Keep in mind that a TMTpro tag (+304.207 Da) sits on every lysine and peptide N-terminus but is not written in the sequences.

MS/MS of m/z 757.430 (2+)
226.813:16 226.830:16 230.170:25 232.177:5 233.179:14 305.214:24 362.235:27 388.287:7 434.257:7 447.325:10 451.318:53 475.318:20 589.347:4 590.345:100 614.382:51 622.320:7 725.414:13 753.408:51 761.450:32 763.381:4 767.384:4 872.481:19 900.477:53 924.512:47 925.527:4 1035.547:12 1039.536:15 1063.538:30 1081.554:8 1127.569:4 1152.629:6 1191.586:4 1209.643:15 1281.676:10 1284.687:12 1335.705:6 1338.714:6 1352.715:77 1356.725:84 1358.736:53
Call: GLDYFYK (99%)
Modifications: only the fixed ones | Formula: C61[13C]14H110N10[15N]4O18 | Calculated monoisotopic mass: 1512.8474 Da | Bond coverage: 6 of 6 | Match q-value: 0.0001 | Protein's organism: Bdellovibrio bacteriovorus | Measured neutral mass: 1512.845 Da | Residues whose order the peaks leave open: none
Annotated peaks:
590.345 → b3
900.477 → b5
451.318 → y1
614.382 → y2
753.408 → b4
924.512 → y4
761.450 → y3
1063.538 → b6
362.235 → b1
305.214 → cleaved tag
475.318 → b2
872.481 → a5
1039.536 → y5
725.414 → a4
1035.547 → a6
447.325 → a2
1152.629 → y6

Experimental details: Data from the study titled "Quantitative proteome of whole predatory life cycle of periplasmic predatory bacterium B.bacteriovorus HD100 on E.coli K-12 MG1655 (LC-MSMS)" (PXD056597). Derived from Bdellovibrio bacteriovorus HD100. Sample conditions: strain: HD100 and K-12 MG1655; material: cell pellet; genotype: wild type; medium: Ca/HEPES buffer. The protease here was trypsin. The instrument used was Orbitrap Fusion Lumos.